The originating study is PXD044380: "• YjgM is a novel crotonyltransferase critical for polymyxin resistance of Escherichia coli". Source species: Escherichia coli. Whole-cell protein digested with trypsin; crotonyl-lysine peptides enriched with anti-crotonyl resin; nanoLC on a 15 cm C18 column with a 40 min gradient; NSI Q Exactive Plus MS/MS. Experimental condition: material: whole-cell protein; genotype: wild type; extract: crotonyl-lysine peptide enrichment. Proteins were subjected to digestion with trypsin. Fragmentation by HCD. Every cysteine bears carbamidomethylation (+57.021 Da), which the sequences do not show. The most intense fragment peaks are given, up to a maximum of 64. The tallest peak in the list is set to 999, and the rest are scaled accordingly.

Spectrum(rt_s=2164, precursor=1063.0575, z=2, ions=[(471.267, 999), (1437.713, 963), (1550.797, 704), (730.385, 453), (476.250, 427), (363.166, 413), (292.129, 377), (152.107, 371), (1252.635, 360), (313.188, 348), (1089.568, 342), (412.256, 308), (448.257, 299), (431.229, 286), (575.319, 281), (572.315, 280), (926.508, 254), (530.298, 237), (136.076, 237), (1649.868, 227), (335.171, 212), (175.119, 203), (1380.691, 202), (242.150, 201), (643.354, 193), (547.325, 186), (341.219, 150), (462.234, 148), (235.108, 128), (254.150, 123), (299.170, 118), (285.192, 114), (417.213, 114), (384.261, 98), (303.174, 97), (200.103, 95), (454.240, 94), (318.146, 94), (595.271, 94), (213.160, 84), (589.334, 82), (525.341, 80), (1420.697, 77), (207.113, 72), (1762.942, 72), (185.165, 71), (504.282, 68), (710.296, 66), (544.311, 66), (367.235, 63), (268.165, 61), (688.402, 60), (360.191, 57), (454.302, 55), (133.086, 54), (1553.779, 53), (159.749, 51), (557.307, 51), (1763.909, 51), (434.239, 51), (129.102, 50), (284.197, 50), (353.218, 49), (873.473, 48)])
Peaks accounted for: 175.119 is y1 +R, 303.174 is y2 +Q, 471.267 is y4 +PA, 572.315 is y5 +T, 643.354 is y6 +A, 730.385 is y7 +S, 926.508 is y8 +K[+68.0262], 1089.568 is y9 +Y, 1252.635 is y10 +Y, 1380.691 is y11 +Q, 1437.713 is y12 +G, 1550.797 is y13 +L, 1649.868 is y14 +V, 1762.942 is y15 +L, 235.108 is b2 +YA, 292.129 is b3 +G, 363.166 is b4 +A, 476.250 is b5 +L, 575.319 is b6 +V, 688.402 is b7 +L, 454.240 is y4-NH3, 1420.697 is y12-NH3, 557.307 is b6-H2O, 207.113 is a2, 335.171 is a4, 448.257 is a5, 547.325 is a6, 185.165 is int. LV-CO, 200.103 is int. AQ, 213.160 is int. LV, 242.150 is int. GAL, 284.197 is int. ALV, 299.170 is int. LGQ, 313.188 is int. AGAL, 341.219 is int. GALV, 360.191 is int. YK[+68.0262], 462.234 is int. LGQY, 136.076 is Imm-Y
Shortlist:
1) YAGALVLGQYYK[+68.0262]SATPAQR (prob. 99%)
Calculated monoisotopic mass: 2124.1004 Da; Error: +0.0 ppm; Share of listed intensity explained: 77%; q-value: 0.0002; Source protein: Intermembrane phospholipid transport system binding protein MlaC (mlaC, P0ADV7); Protein's organism: Escherichia coli; Neutral mass: 2124.100 Da